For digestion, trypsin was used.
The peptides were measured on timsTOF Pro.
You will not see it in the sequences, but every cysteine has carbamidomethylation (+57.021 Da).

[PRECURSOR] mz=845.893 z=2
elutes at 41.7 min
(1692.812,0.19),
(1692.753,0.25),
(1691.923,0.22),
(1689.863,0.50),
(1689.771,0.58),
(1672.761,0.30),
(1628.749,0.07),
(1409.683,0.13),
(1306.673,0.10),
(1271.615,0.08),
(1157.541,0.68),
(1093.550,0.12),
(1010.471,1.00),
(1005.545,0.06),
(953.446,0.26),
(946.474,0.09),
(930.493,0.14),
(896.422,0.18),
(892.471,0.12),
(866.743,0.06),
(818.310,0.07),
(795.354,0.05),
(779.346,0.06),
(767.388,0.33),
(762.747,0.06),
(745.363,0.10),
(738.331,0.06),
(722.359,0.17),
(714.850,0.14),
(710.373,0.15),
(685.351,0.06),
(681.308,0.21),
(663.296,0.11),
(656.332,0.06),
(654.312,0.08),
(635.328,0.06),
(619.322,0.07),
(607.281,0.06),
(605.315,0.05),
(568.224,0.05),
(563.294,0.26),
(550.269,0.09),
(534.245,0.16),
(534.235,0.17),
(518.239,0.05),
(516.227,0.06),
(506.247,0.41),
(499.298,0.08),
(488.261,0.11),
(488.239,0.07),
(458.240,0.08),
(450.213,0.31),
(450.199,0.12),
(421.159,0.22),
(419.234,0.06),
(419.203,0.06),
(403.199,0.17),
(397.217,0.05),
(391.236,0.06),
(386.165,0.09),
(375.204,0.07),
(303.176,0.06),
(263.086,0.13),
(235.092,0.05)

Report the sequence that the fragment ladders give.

The 2+ precursor at m/z 845.893 corresponds to a neutral mass of 1689.771 Da.

Reading from the C-terminal end, the y series starts at water plus a proton (19.018):
y2 303.176: +284.158 = a gap that fits Q + R (order open)
y3 450.213: +147.037 = M(+15.99)
y4 563.294: +113.081 = L/I
y5 710.373: +147.079 = F
y6 767.388: +57.015 = G
y7 896.422: +129.034 = E
y8 953.446: +57.024 = G
y9 1010.471: +57.025 = G
y10 1157.541: +147.070 = F
From the last y ion up to MH+: 533.24 = a gap that this step does not resolve

Reading the b ions from the N-terminus, with a proton (1.007) as the start:
b2 263.086: +262.079 = a gap that fits D + F, or D + M(+15.99), or M + M (order open)
b4 421.159: +158.073 = a gap that fits A + S, or G + T (order open)
b5 534.245: +113.086 = L/I
b6 681.308: +147.063 = F
b7 738.331: +57.023 = G
b8 795.354: +57.023 = G

The steps fix {262.079}{158.073}LFGGEGFLM[+15.9949]{284.158}, where a mass stands for residues that they leave open. Mass does not tell L from I, so L stands for either.

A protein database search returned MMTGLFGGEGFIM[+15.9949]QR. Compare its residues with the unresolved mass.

MM weighs 262.081, for the gap of 262.079.
TG weighs 158.069, for the gap of 158.073.
QR weighs 284.160, for the gap of 284.158.
Whole peptide: calculated 1689.768 Da, measured 1689.771.

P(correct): 0.99
Ions assigned:
- 303.18: y2 +QR
- 450.21: y3 +M[+15.9949]
- 563.29: y4 +I
- 710.37: y5 +F
- 767.39: y6 +G
- 896.42: y7 +E
- 953.45: y8 +G
- 1010.47: y9 +G
- 1157.54: y10 +F
- 714.85: y13(2+) +TGL
- 263.09: b2 +MM
- 421.16: b4 +TG
- 534.25: b5 +L
- 681.31: b6 +F
- 738.33: b7 +G
- 795.35: b8 +G
- 499.30: y4-CH4SO
- 946.47: y9-CH4SO
- 516.23: b5-H2O
- 663.30: b6-H2O
- 235.09: a2
- 506.25: a5
- 375.20: int. GLFG
- 403.20: int. MTGL